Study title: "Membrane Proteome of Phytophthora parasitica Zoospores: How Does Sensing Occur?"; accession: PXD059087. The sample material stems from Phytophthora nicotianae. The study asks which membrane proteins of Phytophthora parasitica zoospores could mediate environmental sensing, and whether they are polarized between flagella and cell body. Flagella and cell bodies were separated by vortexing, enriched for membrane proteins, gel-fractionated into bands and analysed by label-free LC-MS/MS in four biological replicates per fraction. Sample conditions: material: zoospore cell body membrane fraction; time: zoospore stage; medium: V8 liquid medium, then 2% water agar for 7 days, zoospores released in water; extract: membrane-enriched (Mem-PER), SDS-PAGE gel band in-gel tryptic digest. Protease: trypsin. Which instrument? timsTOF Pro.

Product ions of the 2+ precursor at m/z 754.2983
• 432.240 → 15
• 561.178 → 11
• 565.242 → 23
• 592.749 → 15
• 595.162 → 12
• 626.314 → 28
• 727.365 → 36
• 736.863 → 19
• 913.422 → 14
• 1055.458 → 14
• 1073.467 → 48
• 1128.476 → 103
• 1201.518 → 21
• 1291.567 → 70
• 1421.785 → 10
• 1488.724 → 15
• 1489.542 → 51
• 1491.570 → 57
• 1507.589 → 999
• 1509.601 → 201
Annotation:
432.240 y(3)
626.314 y(5)
727.365 y(6)
913.422 y(8)
1073.467 y(9)
1201.518 y(10)
595.162 b(4)
1055.458 y(9)-H2O
592.749 y(10)-NH3 2+
1507.589 prec
Shortlist: {"C[Pyro-carbamidomethyl]YQC[Carbamidomethyl]GETGHWAR": 0.40, "other": 0.60}
Observed mass: 1506.582 Da